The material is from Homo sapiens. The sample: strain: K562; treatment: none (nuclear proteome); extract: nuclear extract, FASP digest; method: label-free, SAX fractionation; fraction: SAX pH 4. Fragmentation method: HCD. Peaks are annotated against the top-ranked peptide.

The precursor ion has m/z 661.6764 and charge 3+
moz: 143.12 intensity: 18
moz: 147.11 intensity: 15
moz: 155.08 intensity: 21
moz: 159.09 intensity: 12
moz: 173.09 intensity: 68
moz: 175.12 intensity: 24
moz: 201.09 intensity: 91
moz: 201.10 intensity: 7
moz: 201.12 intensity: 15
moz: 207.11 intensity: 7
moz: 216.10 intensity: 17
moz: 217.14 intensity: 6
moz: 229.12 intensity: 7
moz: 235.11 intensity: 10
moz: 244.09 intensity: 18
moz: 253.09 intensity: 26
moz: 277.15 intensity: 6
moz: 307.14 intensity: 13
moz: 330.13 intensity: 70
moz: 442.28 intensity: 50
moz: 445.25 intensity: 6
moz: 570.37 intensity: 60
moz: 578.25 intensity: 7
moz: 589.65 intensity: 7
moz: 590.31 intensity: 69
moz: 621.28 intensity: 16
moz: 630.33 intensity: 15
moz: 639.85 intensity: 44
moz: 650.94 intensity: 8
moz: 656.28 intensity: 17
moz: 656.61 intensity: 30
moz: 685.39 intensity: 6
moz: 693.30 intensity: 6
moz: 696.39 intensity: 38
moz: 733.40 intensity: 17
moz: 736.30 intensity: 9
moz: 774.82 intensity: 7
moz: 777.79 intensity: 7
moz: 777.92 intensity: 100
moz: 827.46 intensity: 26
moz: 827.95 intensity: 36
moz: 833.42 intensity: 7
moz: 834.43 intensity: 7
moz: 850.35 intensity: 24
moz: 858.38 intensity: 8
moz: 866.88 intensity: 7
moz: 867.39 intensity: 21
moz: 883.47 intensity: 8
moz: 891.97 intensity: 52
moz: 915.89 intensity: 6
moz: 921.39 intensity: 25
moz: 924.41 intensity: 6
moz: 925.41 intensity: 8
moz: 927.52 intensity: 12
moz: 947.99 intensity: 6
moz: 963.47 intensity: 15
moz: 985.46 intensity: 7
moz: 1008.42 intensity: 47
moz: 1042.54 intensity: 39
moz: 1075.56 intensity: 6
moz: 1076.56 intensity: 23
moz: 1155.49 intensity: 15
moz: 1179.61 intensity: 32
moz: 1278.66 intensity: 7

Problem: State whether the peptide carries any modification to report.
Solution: No, none.

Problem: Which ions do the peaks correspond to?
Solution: 175.12 is y1 +R, 442.28 is y4 +PLG, 570.37 is y5 +K, 685.39 is y6 +D, 927.52 is y8 +EL, 1042.54 is y9 +D, 1179.61 is y10 +H, 590.31 is y10++, 1278.66 is y11 +V, 639.85 is y11++, 696.39 is y12++ +L, 777.92 is y13++ +Y, 827.46 is y14++ +V, 891.97 is y15++ +E, 201.09 is b2 +AE, 330.13 is b3 +E, 883.47 is y15-NH3++, 947.99 is y16-NH3++, 173.09 is a2, 201.12 is EV-CO internal, 229.12 is EV internal, 253.09 is HD internal, 277.15 is YL internal, 827.95 is y14++ isotope

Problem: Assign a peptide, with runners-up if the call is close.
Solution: AEEVYLVHDELDKPLGR [99%]

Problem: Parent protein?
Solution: Peptidyl-tRNA hydrolase (PTRH1, Q86Y79), residues 113 to 129.

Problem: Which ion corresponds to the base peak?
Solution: Peak at m/z 777.92, assigned y13++: the last 13 residues (YLVHDELDKPLGR), charge 2+.